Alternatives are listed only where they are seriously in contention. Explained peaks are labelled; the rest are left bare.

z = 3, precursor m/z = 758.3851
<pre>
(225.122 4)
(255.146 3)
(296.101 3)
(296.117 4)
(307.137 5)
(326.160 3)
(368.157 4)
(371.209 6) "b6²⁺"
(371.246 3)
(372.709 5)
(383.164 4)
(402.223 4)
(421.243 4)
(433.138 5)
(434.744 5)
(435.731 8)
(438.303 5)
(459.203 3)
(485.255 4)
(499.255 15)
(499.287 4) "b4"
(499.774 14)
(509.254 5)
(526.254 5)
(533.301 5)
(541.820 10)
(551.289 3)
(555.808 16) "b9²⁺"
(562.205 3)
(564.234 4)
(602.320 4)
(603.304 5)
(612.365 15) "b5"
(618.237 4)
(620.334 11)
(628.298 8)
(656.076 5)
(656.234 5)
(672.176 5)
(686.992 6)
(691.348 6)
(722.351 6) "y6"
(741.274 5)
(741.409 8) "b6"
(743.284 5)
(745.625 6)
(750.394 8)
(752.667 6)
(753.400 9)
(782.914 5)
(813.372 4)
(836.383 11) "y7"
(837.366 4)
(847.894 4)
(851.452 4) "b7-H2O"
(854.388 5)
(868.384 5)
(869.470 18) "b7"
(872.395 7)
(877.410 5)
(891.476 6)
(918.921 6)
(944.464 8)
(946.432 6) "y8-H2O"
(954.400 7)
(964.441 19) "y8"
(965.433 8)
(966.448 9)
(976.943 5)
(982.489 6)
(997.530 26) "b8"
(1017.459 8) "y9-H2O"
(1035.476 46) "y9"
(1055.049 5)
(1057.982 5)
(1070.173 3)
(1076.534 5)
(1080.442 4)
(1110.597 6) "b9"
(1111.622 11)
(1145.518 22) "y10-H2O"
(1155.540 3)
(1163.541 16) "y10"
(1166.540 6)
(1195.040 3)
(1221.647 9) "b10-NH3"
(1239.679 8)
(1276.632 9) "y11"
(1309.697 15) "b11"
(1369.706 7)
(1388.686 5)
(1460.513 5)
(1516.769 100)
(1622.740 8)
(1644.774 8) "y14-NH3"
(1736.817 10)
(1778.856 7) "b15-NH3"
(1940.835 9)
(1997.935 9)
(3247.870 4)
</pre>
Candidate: KLQELEQQLQAQNDEMLSK
Assignment confidence: very strong, 99%
Formula: C95H161N27O35S | Precursor mass error: -1.5 ppm | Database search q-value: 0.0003 | Protein match: UBX domain-containing protein 11 (Ubxn11, Q9D572) | Observed mass: 2272.133 Da | Residues whose order the peaks leave open: K1-E4, D14-K19

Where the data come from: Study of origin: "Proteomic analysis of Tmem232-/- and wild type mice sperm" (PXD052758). The sample material stems from Mus musculus. Sample details: material: sperm from caudal epididymis; time: 8 weeks old; multiplexed genotypes: Tmem232 knockout and wild type. Protein cleavage by trypsin. The spectra were recorded on timsTOF Pro. Fragment peaks have been charge-reduced to 1+ wherever their charge could be determined.